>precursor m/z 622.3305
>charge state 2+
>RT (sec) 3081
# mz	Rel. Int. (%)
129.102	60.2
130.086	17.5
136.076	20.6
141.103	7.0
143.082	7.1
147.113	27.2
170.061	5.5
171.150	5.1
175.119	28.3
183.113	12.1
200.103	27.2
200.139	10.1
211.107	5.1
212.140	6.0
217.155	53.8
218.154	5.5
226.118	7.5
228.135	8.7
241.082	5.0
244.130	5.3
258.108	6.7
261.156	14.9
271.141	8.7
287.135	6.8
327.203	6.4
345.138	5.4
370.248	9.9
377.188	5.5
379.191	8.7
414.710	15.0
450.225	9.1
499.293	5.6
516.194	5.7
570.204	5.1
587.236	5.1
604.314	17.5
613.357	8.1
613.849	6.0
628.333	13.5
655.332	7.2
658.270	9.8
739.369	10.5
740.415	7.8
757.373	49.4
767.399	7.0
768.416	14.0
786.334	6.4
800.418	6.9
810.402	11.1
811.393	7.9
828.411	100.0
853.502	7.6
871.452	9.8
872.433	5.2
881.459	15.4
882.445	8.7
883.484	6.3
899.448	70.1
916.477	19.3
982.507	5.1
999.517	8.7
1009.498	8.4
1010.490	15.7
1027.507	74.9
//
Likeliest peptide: KIQEEEAAQVV
Certainty: confident, 99%
Other candidates: n/a
PTMs: none | Precursor mass error: +0.7 ppm | Backbone bonds with an ion: 7 of 10 | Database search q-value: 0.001 | Residues the ladder does not order: K1-Q3
Assigned peaks:
ion	m/z
int(AA)	143.08
int(AQ)	200.10
int(QV-CO)	200.14
y(2)	217.16
int(QV)	228.14
int(QE)	258.11
int(AAQ)	271.14
y(3)-H2O	327.20
b(3)	370.25
b(6)^2+	379.19
b(7)^2+	414.71
b(8)^2+	450.23
b(4)	499.29
int(QEEE)	516.19
b(5)	628.33
b(6)-H2O	739.37
b(6)	757.37
a(7)	800.42
b(7)-H2O	810.40
b(7)	828.41
a(8)	871.45
b(8)	899.45
a(9)	999.52
b(9)-H2O	1009.50
b(9)-NH3	1010.49
b(9)	1027.51

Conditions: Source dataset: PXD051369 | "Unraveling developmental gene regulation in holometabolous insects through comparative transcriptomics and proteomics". The sample material stems from Bombyx mori. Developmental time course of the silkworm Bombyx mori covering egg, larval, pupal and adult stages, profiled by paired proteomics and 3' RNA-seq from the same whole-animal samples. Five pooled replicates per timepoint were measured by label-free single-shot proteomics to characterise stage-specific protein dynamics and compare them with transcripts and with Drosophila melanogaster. Sample conditions: material: whole animal; time: egg, freshly laid (white); stage: egg. The digesting enzyme was trypsin. These are HCD spectra acquired on Orbitrap Exploris 480.